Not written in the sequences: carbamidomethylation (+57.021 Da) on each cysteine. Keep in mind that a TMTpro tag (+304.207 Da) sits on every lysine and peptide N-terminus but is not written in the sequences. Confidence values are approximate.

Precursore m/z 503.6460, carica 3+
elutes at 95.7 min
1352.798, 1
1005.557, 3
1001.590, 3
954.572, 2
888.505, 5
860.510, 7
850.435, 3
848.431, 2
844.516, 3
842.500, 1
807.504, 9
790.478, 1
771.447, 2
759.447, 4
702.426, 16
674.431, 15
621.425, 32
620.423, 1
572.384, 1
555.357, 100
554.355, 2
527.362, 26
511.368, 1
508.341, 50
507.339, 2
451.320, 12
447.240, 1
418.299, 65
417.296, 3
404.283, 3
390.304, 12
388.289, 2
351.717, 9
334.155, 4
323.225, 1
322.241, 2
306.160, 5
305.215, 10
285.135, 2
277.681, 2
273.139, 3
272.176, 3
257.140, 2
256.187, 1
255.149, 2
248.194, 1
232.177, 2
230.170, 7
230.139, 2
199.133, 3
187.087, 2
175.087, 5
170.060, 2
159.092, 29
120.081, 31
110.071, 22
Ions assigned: 110.07 imm. H | 120.08 imm. F | 159.09 imm. W | 257.14 internal HF-CO | 285.14 internal HF | 305.22 cleaved tag | 306.16 internal FW-CO | 334.16 internal FW | 351.72 b3(2+) | 390.30 a1 | 418.30 b1 | 447.24 internal FWL | 451.32 y1 | 508.34 y2 | 527.36 a2 | 555.36 b2 | 621.43 y3 | 674.43 a3 | 702.43 b3 | 790.48 y4-NH3 | 807.50 y4 | 860.51 a4 | 888.51 b4 | 954.57 y5 | 1001.59 b5
Ranked matches: {"LHFWLGK": 0.75, "IHFWIGK": 0.20}
I/L variants: identical fragment masses.

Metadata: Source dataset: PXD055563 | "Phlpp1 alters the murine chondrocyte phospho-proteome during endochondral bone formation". Organism: Mus musculus. Sample conditions: material: chondrocytes; extract: total protein (unenriched); fraction: 08. Enzyme used for proteolysis: trypsin. MS used: Orbitrap Fusion Lumos.